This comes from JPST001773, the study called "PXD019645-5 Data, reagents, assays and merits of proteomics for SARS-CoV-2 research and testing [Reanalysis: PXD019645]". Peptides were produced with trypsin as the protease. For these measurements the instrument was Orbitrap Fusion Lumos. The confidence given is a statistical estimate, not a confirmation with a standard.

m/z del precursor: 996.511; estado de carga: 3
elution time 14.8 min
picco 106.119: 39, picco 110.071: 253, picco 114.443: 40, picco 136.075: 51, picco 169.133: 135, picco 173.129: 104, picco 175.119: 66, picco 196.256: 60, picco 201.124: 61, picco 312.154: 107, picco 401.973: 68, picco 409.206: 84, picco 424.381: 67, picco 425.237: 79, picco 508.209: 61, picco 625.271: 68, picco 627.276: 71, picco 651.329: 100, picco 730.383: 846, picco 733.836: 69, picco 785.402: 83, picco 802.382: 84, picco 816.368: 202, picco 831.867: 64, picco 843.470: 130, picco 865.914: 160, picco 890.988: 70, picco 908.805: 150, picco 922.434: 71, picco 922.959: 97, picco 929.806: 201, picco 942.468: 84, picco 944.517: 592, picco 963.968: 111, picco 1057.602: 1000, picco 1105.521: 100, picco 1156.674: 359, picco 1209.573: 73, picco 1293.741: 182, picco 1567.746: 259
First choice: ISPPVDLEYQYM[Oxidation]LEHVITLPSAAQTR
Confidence: probable
Close rivals: -
Mods: oxidation on M12
Molecular formula: C134H211N33O42S
Explained intensity: 63%
Cleavages seen: 8 of 25
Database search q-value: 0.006
Stretches of unproven order: I1-S2, P3-E14, P20-T25
Annotation: imm. H at 110.07; imm. Y at 136.08; a2 at 173.13; y1 at 175.12; b2 at 201.12; int PVD at 312.15; int PPVD at 409.21; int PVDL at 425.24; y7 at 730.38; y8 at 843.47; y24(3+) at 929.81; y9 at 944.52; y10 at 1057.60; y11 at 1156.67; y12 at 1293.74